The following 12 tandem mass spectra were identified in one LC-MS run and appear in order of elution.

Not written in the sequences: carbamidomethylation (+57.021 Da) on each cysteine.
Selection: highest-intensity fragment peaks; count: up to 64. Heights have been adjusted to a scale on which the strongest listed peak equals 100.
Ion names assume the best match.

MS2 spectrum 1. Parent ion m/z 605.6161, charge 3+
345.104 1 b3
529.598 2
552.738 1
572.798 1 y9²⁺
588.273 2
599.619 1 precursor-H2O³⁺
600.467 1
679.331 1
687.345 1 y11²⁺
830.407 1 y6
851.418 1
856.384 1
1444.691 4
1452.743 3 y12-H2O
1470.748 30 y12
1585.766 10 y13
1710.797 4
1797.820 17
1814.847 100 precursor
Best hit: NDDPQTASRPWDKER
Confidence: 0.90
Calculated mass: 1813.8343 Da
Stretches of unproven order: N1-D2, Q5-T6, A7-R9, P10-R15

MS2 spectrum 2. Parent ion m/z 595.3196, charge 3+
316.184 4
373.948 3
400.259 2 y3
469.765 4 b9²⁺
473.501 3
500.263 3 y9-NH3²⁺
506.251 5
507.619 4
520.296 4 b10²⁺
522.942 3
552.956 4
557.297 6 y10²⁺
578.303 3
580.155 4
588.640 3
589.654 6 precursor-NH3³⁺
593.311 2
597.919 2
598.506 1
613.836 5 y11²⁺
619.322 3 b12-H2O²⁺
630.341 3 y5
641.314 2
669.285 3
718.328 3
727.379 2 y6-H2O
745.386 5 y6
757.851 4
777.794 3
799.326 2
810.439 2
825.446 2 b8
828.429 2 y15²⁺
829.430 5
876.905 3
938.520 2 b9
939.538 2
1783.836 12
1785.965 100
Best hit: KGEKDLPGLTDTEKPR
Confidence: 0.90
Calculated mass: 1782.9476 Da
Stretches of unproven order: G2-D5, P7-G8, T12-E13, K14-R16

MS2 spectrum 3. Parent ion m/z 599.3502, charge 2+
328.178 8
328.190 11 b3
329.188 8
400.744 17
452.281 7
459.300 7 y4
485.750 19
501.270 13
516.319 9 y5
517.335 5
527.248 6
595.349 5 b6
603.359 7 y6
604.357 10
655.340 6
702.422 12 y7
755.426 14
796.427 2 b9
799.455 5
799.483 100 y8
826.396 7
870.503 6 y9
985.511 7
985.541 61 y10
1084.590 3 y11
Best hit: LVDAPVSGGVKR
Confidence: 0.99
Calculated mass: 1196.6877 Da
Stretches of unproven order: V10-R12

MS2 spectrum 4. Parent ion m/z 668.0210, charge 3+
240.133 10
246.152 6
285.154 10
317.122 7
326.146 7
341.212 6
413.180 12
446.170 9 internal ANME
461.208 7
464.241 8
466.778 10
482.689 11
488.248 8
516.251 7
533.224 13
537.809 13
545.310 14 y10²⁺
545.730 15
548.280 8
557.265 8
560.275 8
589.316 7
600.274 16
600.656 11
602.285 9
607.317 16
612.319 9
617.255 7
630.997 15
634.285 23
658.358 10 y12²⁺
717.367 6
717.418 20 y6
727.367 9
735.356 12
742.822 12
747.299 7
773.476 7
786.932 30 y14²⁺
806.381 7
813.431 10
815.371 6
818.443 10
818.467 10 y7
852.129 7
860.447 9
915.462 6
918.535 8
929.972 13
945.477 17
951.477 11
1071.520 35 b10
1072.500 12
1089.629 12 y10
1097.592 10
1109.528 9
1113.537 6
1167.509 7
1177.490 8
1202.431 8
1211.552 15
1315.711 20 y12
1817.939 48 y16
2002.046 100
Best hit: IANMEKPEASITDVDLKK
Confidence: 0.90
Calculated mass: 2001.0452 Da
Stretches of unproven order: I1-A2, N3-M4, E5-K6, P7-E8, A9-S10, D13-K18

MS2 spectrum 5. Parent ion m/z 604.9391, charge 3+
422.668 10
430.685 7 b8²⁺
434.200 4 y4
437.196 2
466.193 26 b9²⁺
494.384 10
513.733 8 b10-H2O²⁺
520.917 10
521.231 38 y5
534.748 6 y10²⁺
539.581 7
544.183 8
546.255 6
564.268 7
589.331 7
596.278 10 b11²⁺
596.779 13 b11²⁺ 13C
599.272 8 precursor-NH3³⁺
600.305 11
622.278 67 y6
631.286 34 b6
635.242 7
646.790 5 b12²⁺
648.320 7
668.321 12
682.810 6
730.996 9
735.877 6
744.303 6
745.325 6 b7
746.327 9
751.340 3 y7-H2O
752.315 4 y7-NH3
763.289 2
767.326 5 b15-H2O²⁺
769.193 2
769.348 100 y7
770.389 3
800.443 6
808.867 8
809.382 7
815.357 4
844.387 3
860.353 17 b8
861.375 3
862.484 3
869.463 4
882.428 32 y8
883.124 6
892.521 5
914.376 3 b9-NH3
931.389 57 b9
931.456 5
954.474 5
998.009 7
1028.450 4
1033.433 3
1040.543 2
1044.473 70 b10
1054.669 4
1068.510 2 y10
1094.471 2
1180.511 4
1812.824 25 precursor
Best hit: GHSSYVNDAIFTSDGSR
Confidence: 0.99
Calculated mass: 1811.8075 Da
Stretches of unproven order: G1-V6, D14-R17

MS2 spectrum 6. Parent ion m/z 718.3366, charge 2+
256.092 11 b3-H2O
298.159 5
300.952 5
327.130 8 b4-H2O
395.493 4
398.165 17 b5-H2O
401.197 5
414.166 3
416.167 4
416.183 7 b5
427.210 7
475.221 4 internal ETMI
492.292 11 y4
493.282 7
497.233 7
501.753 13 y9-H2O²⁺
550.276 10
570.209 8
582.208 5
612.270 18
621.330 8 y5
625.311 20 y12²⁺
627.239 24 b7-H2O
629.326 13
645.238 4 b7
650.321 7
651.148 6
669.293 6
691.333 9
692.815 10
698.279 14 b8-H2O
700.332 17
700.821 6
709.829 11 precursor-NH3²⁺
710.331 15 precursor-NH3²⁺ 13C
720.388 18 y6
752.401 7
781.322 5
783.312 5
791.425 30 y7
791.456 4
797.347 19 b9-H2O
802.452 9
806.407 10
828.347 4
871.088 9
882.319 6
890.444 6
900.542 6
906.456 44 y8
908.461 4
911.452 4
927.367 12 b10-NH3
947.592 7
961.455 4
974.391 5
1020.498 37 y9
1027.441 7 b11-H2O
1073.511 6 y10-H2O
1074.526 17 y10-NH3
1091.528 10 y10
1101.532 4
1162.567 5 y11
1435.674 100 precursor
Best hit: EGSAANDAVETMIK
Confidence: 0.99
Calculated mass: 1434.6661 Da
Stretches of unproven order: E1-G2, T11-K14

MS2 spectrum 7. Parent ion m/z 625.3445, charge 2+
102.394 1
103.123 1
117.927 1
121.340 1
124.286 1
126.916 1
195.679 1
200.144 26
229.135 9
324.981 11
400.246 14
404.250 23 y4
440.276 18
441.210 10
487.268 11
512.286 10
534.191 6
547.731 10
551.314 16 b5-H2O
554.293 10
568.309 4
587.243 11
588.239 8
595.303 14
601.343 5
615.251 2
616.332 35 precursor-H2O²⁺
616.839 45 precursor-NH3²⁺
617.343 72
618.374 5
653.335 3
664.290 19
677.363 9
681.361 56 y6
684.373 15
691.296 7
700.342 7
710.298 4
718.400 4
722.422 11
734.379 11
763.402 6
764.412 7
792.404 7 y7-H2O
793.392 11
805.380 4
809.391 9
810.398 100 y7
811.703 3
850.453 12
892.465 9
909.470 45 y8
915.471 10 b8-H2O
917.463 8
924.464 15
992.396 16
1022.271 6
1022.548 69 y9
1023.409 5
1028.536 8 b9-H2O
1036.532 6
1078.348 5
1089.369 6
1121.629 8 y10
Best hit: QVLVENYSLGK
Confidence: 0.98
Calculated mass: 1248.6714 Da
Stretches of unproven order: N6-Y7, S8-K11

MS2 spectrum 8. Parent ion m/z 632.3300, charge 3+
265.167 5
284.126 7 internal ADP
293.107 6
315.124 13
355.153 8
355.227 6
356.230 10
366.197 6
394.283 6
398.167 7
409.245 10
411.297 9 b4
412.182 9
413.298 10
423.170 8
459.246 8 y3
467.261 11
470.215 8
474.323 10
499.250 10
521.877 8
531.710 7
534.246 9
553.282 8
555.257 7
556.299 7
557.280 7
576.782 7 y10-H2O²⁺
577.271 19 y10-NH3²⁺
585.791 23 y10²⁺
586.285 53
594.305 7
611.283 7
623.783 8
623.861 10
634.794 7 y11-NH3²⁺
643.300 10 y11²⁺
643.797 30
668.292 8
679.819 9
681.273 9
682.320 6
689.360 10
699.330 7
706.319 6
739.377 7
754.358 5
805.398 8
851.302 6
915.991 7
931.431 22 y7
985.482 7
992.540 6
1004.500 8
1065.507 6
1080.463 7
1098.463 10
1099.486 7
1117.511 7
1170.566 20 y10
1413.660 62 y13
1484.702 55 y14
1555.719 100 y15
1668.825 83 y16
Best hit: LILAAGADPAAQDTQHFR
Confidence: 0.90
Calculated mass: 1893.9697 Da
Stretches of unproven order: G6-A7, P9-A11, Q12-Q15, H16-R18

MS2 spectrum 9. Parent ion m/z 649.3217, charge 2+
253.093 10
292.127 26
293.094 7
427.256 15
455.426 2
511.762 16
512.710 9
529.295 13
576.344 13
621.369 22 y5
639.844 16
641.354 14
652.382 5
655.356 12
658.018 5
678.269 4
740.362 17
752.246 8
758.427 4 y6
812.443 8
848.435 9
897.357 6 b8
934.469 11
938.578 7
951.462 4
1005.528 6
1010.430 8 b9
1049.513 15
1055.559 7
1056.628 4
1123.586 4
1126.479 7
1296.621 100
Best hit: GGYFDHYGIIR
Confidence: 0.90
Calculated mass: 1296.6251 Da
Stretches of unproven order: G1-D5, Y7-G8, I10-R11

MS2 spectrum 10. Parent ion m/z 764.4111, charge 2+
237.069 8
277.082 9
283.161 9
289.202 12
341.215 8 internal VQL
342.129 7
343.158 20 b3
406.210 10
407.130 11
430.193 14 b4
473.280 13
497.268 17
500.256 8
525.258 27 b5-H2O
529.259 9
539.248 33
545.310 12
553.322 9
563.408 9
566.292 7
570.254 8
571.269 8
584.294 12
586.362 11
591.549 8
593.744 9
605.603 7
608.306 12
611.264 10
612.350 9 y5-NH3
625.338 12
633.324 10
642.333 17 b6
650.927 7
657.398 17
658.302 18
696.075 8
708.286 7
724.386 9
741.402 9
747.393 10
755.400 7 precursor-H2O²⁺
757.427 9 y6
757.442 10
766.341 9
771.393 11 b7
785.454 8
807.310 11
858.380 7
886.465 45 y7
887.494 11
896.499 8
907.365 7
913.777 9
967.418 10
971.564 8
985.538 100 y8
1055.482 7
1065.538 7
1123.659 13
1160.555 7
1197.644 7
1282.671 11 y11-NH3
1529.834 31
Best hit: DINSLVEQNVQLR
Confidence: 0.90
Calculated mass: 1526.8053 Da
Stretches of unproven order: D1-N3, Q8-R13

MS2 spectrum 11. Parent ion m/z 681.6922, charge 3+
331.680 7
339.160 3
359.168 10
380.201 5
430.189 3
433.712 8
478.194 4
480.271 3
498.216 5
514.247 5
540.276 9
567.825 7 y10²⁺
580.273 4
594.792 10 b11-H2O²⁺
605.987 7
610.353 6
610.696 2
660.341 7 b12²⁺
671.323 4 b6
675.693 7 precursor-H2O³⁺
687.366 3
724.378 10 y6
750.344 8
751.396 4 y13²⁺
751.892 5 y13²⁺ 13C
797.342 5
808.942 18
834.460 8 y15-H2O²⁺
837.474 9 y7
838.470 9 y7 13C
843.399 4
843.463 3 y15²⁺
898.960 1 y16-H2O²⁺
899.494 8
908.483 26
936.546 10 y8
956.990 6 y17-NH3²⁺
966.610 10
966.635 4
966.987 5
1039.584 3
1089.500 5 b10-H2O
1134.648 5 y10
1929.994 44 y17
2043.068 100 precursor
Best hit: IDEAIEHTPTVIDLYSVK
Confidence: 0.90
Calculated mass: 2042.0572 Da
Stretches of unproven order: D2-E3, A4-I5, H7-T8, P9-T10, D13-K18

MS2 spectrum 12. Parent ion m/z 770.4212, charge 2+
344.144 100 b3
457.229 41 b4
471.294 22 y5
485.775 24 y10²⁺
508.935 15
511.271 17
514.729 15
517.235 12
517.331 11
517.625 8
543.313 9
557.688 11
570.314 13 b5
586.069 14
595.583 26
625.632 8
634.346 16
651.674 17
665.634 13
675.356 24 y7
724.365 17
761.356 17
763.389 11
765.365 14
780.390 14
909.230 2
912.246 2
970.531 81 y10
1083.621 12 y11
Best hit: DLDIIPVVGM[Oxidation]PGLGK
Confidence: 0.90
Calculated mass: 1538.8378 Da
Stretches of unproven order: D1-D3, P6-V8, G9-M10, P11-K15

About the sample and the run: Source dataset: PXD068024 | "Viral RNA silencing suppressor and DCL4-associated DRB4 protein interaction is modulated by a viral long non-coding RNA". The sample was obtained from Nicotiana benthamiana. Sample conditions: material: leaf; treatment: TurboID-EYFP-p14 (bait); extract: streptavidin enrichment of biotinylated proteins; dose: 200 µM biotin; time: 40 h post-infiltration plus 6 h biotin; method: timsTOF Pro 2, DDA. Enzyme used for proteolysis: trypsin.